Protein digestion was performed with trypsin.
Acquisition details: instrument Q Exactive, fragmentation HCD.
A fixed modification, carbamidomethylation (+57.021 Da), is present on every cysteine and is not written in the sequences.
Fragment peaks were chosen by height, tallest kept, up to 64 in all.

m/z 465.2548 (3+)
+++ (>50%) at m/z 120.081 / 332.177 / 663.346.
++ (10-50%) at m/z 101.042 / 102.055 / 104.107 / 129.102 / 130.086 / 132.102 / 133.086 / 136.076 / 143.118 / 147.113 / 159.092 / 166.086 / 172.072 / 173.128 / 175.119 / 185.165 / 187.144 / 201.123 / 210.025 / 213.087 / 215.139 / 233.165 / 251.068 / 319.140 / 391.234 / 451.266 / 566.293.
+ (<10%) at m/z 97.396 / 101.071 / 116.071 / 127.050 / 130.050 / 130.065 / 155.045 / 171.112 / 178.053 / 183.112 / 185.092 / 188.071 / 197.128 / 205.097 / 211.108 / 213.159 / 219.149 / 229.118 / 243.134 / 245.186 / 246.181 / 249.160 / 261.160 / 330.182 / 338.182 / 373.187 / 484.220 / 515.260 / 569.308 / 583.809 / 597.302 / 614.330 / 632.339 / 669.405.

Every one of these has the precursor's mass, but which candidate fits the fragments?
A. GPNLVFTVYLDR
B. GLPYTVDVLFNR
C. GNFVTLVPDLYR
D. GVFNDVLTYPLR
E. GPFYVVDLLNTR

Select C (GNFVTLVPDLYR). b and y ions matched in the spectrum: 2 for A, 2 for B, 9 for C, 1 for D and 2 for E.

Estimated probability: 99%
Fragment assignments:
175.12	y1
338.18	y2
451.27	y3
566.29	y4
663.35	y5
332.18	y5²⁺
172.07	b2
319.14	b3
632.34	b6
155.05	b2-NH3
614.33	b6-H2O
173.13	int. VT-CO
183.11	int. VT-H2O
185.09	int. PD-CO
185.17	int. LV-CO
187.14	int. TL-CO
197.13	int. VP
201.12	int. VT
213.09	int. PD
213.16	int. LV
215.14	int. TL
229.12	int. DL
120.08	Imm-F
136.08	Imm-Y